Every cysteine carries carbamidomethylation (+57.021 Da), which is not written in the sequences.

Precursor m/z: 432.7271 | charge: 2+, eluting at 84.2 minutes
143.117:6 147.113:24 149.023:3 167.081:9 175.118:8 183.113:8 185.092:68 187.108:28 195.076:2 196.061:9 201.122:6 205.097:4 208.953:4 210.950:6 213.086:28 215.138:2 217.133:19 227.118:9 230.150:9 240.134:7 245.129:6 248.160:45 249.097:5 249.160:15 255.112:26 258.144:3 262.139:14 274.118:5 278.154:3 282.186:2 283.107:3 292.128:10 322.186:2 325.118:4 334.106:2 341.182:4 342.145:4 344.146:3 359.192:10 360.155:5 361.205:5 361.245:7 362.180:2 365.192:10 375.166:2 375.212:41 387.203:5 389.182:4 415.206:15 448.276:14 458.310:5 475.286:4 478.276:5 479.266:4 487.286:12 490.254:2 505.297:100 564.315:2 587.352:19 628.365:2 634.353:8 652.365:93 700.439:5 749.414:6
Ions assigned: y1 = 147.113, y2 = 248.160, y3 = 361.245, y4 = 448.276, y5 = 505.297, y6 = 652.365, y7 = 749.414, y7++ = 375.212, b2 = 213.086, b3 = 360.155, y2-H2O = 230.150, y5-H2O = 487.286, y6-H2O = 634.353, b2-H2O = 195.076, b3-H2O = 342.145, a2 = 185.092, int. SL-H2O = 183.113, int. SL = 201.122, int. FG = 205.097, int. LT = 215.138, int. PF-CO = 217.133, int. GSL-H2O = 240.134, int. PF = 245.129, int. GSL = 258.144, int. FGS-H2O = 274.118, int. FGS = 292.128, int. GSLT = 359.192, int. PFGS = 389.182
Candidate: DPFGSLTK 0.99
Chemical formula: C39H61N9O13
Precursor error: +0.9 ppm
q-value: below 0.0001
Observed mass: 863.440 Da

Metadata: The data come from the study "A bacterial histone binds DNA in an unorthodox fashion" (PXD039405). The sample: organism: Bdellovibrio bacteriovorus; material: cells; extract: whole cell extract; method: Q Exactive, HCD, 120 min gradient. The peptides come from proteins digested with trypsin. Ions fragmented via HCD.